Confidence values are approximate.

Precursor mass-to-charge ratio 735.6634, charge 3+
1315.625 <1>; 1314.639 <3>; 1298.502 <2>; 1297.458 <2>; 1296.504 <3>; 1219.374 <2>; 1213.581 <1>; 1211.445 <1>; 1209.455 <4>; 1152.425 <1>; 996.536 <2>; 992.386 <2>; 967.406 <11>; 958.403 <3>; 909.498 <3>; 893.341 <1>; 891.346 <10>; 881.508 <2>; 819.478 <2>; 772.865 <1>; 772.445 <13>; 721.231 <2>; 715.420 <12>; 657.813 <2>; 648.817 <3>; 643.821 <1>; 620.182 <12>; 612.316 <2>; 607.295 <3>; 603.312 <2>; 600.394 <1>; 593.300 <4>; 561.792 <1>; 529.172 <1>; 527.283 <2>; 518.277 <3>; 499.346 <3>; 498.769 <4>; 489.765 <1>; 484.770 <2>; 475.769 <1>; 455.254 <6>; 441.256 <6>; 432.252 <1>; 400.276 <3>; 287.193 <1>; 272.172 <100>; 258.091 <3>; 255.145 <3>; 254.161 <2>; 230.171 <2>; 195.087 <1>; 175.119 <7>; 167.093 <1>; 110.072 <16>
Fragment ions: [(272.172, "y2+"), (110.072, "imm H"), (772.445, "b6+"), (620.182, "internal PC[Carbamidomethyl]SC[Carbamidomethyl]D"), (715.420, "b5+"), (967.406, "b16++"), (891.346, "y7+"), (175.119, "y1+"), (455.254, "b7++"), (498.769, "b8++"), (1209.455, "y10+"), (909.498, "b7+"), (607.295, "b10++"), (255.145, "y2-NH3+"), (499.346, "b3+"), (648.817, "b11-H2O++"), (518.277, "b9-H2O++"), (400.276, "b2+"), (958.403, "b16-H2O++"), (258.091, "internal PC[Carbamidomethyl]"), (1314.639, "b11+"), (992.386, "y8+"), (230.171, "whole tag"), (527.283, "b9++"), (657.813, "b11++"), (254.161, "y2-H2O+"), (996.536, "b8+"), (881.508, "a7+"), (1213.581, "b10+"), (600.394, "b4+"), (1152.425, "y9+"), (167.093, "internal GH-CO"), (287.193, "b1+"), (195.087, "internal GH"), (489.765, "b8-H2O++")]
Leading candidate: [TMT6plex]-GIVTDGHSGC[Carbamidomethyl]TPC[Carbamidomethyl]SC[Carbamidomethyl]DPR (0.99)
PTMs: a TMT 6/10/11-plex tag on the N-terminus, carbamidomethylation on C10, carbamidomethylation on C13 and carbamidomethylation on C15 | Chemical formula: C84[13C]4H142N27[15N]O32S3 | Monoisotopic mass: 2203.9612 Da | Share of listed intensity explained: 86% | Cleavages seen: 13 of 17 | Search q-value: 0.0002 | Source protein: Agrin (Agrn, P25304) | Species: Rattus norvegicus | Observed mass: 2203.968 Da | Order not fixed by the main ion series: P12-D16

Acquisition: Sample: Rattus norvegicus. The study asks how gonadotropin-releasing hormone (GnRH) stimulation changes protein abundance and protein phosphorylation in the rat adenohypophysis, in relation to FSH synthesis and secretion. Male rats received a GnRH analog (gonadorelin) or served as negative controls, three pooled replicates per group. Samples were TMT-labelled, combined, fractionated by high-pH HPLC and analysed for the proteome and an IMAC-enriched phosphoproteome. Sample conditions: material: adenohypophysis; multiplexed conditions: negative control and GnRH (gonadorelin) treated. Digestion was done with trypsin. For these measurements the instrument was Q Exactive HF and fragmentation was done by HCD.